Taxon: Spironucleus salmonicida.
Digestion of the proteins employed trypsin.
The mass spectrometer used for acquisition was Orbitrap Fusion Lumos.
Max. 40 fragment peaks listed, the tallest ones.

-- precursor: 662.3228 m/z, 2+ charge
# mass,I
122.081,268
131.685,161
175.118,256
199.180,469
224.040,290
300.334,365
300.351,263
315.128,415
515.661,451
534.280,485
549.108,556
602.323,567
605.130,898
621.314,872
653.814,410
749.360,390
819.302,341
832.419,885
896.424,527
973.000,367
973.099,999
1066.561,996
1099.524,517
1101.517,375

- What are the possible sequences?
  QGEIFM[+15.9949]LENAR (99%)

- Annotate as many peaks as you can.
  175.118 y1, 315.128 b3, 602.323 y5, 749.360 y6, 896.424 y7

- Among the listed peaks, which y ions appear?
  y1, y5, y6 and y7.

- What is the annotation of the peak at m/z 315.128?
  The ion at m/z 315.128 is b3, corresponding to the first 3 residues (QGE), charge 1+.

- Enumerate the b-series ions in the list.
  b3.

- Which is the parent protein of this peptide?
  Phosphoglycerate kinase (SS50377_11033, V6LVR5), residues 113 to 123.